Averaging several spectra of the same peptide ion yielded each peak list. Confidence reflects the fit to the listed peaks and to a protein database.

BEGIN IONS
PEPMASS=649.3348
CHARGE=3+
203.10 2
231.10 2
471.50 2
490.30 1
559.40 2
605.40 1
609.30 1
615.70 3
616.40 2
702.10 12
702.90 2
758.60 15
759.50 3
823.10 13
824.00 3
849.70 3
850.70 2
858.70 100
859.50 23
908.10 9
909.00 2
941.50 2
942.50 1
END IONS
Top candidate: MVAELTALRDQIDEVDK
Certainty: 0.99
Modified residues: none
Share of listed intensity explained: 79%
Cleavages seen: 8 of 16
Protein match: T-protein (tyrA, P07023)
Location: 1-17
Species: Escherichia coli
Residues whose order the peaks leave open: T6-A7, R9-D13, E14-K17
Peak annotations: 203.10: a2; 231.10: b2; 490.30: y4; 559.40: y9^2+; 615.70: y10^2+; 702.10: y12^2+; 758.60: y13^2+; 823.10: y14^2+; 849.70: y15-H2O^2+; 858.70: y15^2+; 908.10: y16^2+

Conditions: The sample under study is from Escherichia coli. MS2 fragmentation method: CID. Fragment tolerance: 0.5 m/z.